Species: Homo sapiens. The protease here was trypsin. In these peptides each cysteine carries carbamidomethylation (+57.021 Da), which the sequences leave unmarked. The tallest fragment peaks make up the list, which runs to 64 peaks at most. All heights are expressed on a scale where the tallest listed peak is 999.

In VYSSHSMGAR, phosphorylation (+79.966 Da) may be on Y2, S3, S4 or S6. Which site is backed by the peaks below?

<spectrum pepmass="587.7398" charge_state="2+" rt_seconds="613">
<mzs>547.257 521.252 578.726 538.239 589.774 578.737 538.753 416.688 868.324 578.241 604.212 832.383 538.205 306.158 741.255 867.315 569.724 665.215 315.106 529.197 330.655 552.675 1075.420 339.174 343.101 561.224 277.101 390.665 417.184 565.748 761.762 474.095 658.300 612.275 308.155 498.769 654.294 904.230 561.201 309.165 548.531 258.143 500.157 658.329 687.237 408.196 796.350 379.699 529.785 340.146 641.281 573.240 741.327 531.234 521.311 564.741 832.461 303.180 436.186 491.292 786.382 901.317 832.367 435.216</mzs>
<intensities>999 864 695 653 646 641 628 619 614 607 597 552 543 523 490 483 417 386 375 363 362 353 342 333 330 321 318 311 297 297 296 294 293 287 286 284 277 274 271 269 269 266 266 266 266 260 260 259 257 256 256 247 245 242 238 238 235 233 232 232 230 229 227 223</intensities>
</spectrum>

The modified site is Y2, giving VY[+79.9663]SSHSMGAR. The modification must be on Y2, not on S3, to fit b2 at 343.101, y8++ at 416.688 and y8 at 832.367. Evidence: b2 at 343.101, y8++ at 416.688 and y8 at 832.367. Fits Y2. Does not fit S4. The ion evidence from b2 at 343.101, y8++ at 416.688 and y5 at 521.252 matches a modified Y2 and not a modification on S6.

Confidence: 99%
What each peak is: y3 = 303.180, a2 = 315.106, b2 = 343.101, y8++ = 416.688, y4-NH3 = 417.184, y5 = 521.252, y9-H2O++ = 529.197, y9++ = 538.205, p-H3PO4++ = 538.753, p-H2O++ = 578.737, y6-NH3 = 641.281, y6 = 658.300, b6 = 741.255, y8 = 832.367, y9 = 1075.420